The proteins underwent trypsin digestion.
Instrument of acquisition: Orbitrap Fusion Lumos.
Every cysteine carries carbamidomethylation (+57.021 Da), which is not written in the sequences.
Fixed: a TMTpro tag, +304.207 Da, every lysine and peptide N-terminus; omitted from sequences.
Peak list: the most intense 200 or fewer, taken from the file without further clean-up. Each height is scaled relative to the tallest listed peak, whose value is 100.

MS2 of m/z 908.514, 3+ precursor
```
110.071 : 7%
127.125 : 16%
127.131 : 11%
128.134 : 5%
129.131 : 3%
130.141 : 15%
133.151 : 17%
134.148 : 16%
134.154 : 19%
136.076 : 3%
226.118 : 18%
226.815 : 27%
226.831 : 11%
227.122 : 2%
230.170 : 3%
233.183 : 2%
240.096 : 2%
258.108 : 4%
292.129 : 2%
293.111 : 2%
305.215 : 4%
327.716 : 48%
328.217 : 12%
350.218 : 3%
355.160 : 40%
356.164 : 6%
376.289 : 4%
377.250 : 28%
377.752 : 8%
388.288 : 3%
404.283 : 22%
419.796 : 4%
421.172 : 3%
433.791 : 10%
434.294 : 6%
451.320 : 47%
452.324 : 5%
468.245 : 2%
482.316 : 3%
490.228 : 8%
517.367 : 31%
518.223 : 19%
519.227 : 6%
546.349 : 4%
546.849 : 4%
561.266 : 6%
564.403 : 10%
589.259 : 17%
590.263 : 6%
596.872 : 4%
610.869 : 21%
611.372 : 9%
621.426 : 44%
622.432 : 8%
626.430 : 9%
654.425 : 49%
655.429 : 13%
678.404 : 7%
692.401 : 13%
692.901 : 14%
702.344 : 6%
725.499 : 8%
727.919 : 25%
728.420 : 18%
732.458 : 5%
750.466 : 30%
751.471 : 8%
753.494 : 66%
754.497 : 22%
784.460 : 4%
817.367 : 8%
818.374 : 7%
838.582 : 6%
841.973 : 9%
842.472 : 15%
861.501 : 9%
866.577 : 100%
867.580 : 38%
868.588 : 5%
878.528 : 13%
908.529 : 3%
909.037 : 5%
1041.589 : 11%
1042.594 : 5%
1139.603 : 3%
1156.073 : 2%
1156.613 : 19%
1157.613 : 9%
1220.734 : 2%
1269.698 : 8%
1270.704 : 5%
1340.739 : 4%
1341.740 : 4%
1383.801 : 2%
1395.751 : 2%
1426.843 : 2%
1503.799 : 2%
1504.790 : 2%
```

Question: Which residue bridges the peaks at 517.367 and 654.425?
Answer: A difference of 137.058 is observed; it matches histidine (H), residue mass 137.059.

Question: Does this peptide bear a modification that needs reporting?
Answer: No modifications to list.

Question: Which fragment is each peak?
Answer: 110.07 = imm(H), 127.13 = tag reporter, 127.13 = tag reporter, 128.13 = tag reporter, 129.13 = tag reporter, 130.14 = tag reporter, 133.15 = tag reporter, 134.15 = tag reporter, 134.15 = tag reporter, 136.08 = imm(Y), 226.12 = int(PQ), 227.12 = int(PQ) 13C, 240.10 = int(QE-H2O), 258.11 = int(QE), 292.13 = int(YQ), 293.11 = int(EY), 305.22 = whole tag, 327.72 = b3²⁺, 328.22 = b3²⁺ 13C, 350.22 = int(LHV), 355.16 = int(PQE), 356.16 = int(PQE) 13C, 376.29 = a1, 377.25 = b4²⁺, 377.75 = b4²⁺ 13C, 404.28 = b1, 421.17 = int(QEY), 433.79 = b5²⁺, 434.29 = b5²⁺ 13C, 451.32 = y1, 452.32 = y1 13C, 468.25 = int(IPQE), 482.32 = b6²⁺, 517.37 = b2, 518.22 = int(PQEY), 519.23 = int(PQEY) 13C, 546.35 = b7²⁺, 546.85 = b7²⁺ 13C, 564.40 = y2, 589.26 = int(PQEYA), 590.26 = int(PQEYA) 13C, 610.87 = b8²⁺, 611.37 = b8²⁺ 13C, 621.43 = y3, 622.43 = y3 13C, 626.43 = a3, 654.43 = b3, 655.43 = b3 13C, 692.40 = b9²⁺, 692.90 = b9²⁺ 13C, 702.34 = int(PQEYAI), 725.50 = a4, 727.92 = b10²⁺, 728.42 = b10²⁺ 13C, 732.46 = y4-H2O, 750.47 = y4, 751.47 = y4 13C, 753.49 = b4, 754.50 = b4 13C, 784.46 = b11²⁺, 838.58 = a5, 841.97 = b12²⁺, 842.47 = b12²⁺ 13C, 861.50 = y5-NH3, 866.58 = b5, 867.58 = b5 13C, 868.59 = b5 13C2, 878.53 = y5, 1041.59 = y6, 1042.59 = y6 13C, 1156.61 = y7, 1157.61 = y7 13C, 1220.73 = b8, 1269.70 = y8, 1270.70 = y8 13C, 1340.74 = y9, 1341.74 = y9 13C, 1383.80 = b9, 1503.80 = y10, 1504.79 = y10 13C

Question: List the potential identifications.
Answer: VLHVIPQEYAIDYQEGIK, confident